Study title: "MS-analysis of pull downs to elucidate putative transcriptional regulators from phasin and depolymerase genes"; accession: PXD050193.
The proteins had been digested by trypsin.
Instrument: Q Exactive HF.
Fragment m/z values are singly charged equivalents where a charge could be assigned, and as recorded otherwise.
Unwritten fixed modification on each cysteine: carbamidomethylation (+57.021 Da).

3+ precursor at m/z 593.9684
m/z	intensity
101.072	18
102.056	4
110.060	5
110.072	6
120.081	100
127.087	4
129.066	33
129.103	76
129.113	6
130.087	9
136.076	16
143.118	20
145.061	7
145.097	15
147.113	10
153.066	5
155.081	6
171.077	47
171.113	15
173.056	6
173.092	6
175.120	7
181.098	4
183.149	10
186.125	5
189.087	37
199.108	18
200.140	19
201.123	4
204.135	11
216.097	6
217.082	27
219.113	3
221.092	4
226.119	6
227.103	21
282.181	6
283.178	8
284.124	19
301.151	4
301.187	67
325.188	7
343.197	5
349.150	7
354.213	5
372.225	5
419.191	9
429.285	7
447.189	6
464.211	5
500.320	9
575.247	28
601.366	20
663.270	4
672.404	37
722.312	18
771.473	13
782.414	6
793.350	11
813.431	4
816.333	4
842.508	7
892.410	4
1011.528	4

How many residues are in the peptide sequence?
Its length is 17 residues.

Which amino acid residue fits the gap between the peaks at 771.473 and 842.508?
Spacing 71.035 -> alanine (A), residue mass 71.037.

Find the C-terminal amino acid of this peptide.
K, lysine.

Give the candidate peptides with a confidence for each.
1. TDPEGYQFAVATAKPGK	secure, 99%

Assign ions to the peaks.
101.072 [Imm-Q] | 102.056 [Imm-E] | 120.081 [Imm-F] | 127.087 [internal PG-CO] | 129.103 [y1-H2O] | 130.087 [y1-NH3] | 136.076 [Imm-Y] | 143.118 [internal AV-CO] | 145.097 [internal AT-CO] | 147.113 [y1] | 155.081 [internal PG] | 171.113 [internal AV] | 173.092 [internal AT] | 186.125 [y2-H2O] | 189.087 [a2] | 199.108 [internal PE-CO] | 200.140 [internal AK] | 204.135 [y2] | 217.082 [b2] | 219.113 [internal FA] | 221.092 [internal GY] | 227.103 [internal PE] | 283.178 [y3-H2O] | 284.124 [internal PEG] | 301.187 [y3] | 343.197 [internal AVAT] | 349.150 [internal GYQ] | 354.213 [internal AKPG] | 372.225 [internal ATAK] | 429.285 [y4] | 447.189 [internal PEGY] | 500.320 [y5] | 575.247 [internal PEGYQ] | 601.366 [y6] | 672.404 [y7] | 722.312 [internal PEGYQF] | 771.473 [y8] | 782.414 [y15^2+] | 842.508 [y9]

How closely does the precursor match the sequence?
m/z (calc) = 593.9686; error = -0.3 ppm.

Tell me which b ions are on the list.
b2.